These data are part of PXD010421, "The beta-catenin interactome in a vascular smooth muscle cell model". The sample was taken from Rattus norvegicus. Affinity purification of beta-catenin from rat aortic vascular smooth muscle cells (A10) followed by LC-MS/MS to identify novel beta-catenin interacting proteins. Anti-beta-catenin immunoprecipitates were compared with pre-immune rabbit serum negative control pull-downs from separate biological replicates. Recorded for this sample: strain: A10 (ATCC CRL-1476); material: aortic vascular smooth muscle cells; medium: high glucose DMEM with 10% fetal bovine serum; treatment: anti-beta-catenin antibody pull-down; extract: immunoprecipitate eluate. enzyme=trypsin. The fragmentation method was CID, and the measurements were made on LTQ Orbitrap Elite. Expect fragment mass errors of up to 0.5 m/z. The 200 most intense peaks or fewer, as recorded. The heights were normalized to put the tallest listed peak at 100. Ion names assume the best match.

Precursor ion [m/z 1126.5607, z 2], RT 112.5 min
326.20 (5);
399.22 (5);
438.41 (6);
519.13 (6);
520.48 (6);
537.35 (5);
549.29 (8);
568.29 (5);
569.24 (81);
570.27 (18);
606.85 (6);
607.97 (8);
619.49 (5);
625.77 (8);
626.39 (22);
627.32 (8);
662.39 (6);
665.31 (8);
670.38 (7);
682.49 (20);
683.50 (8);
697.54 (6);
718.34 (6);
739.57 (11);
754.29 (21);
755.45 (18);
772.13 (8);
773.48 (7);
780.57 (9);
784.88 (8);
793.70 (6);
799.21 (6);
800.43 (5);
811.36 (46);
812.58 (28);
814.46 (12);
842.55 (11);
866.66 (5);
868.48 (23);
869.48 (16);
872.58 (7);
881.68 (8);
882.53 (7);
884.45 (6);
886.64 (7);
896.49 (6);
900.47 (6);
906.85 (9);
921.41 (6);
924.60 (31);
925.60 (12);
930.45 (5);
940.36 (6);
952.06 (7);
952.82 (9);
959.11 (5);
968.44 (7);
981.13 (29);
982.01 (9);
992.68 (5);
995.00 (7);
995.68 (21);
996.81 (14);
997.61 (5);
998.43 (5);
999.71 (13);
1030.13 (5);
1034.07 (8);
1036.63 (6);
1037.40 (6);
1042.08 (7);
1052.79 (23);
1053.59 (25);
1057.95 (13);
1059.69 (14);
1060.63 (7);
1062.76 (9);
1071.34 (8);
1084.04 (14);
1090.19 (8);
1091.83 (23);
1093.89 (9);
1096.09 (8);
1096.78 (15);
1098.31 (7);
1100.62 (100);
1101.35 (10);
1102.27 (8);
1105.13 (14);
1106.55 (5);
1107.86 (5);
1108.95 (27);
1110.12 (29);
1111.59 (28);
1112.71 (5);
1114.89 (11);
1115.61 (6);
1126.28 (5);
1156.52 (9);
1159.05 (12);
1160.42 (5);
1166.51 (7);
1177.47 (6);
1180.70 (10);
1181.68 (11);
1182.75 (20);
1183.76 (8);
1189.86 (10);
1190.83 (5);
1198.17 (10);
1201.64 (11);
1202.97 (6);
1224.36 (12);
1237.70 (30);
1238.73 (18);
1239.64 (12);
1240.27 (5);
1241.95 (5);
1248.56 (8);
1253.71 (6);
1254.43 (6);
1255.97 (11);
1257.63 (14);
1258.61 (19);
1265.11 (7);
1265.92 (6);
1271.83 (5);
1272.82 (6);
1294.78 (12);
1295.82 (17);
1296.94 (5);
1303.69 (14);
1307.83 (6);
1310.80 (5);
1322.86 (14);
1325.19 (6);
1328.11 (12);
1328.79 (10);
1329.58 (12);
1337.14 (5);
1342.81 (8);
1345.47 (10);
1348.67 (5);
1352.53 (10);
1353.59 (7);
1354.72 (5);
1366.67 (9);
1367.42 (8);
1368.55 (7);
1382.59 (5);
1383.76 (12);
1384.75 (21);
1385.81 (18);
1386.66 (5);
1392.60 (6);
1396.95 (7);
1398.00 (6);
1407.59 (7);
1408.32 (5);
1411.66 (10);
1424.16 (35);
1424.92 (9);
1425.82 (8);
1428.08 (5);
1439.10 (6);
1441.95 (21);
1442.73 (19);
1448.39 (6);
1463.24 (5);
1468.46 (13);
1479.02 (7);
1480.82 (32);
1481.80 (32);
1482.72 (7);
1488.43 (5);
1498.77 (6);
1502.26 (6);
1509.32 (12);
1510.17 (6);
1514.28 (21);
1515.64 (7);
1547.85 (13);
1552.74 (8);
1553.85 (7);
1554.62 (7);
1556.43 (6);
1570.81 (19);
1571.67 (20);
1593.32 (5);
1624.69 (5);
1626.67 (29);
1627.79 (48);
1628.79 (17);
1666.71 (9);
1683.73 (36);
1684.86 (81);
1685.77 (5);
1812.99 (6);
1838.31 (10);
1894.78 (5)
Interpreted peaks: 569.24 y5+, 570.27 y5+ 13C, 665.31 y6-NH3+, 682.49 y6+, 683.50 y6+ 13C, 754.29 b6-H2O+, 811.36 y7+, 814.46 y14++, 924.60 y8+, 925.60 y8+ 13C, 930.45 a8+, 940.36 b8-H2O+, 995.68 y9+, 996.81 y9+ 13C, 1071.34 b9+, 1181.68 y10+, 1257.63 b10+, 1294.78 y11+, 1424.16 y12+, 1480.82 y13+, 1481.80 y13+ 13C, 1552.74 b13-H2O+, 1553.85 b13-H2O+ 13C, 1570.81 b13+, 1571.67 b13+ 13C, 1627.79 y14+, 1628.79 y14+ 13C, 1666.71 b14-NH3+, 1683.73 b14+, 1812.99 y16+
Suggested sequence: EYFGQFGEIE(+57.02)AIELPIDPK
Confidence in the match: moderate, 65%
Other contenders: EYFGQFGE(+57.02)IEAIELPIDPK - very weak, 15%; EYFGQFGEIEAIE(+57.02)LPIDPK - very weak, 5%
Positional isomers that this scan does not fully resolve.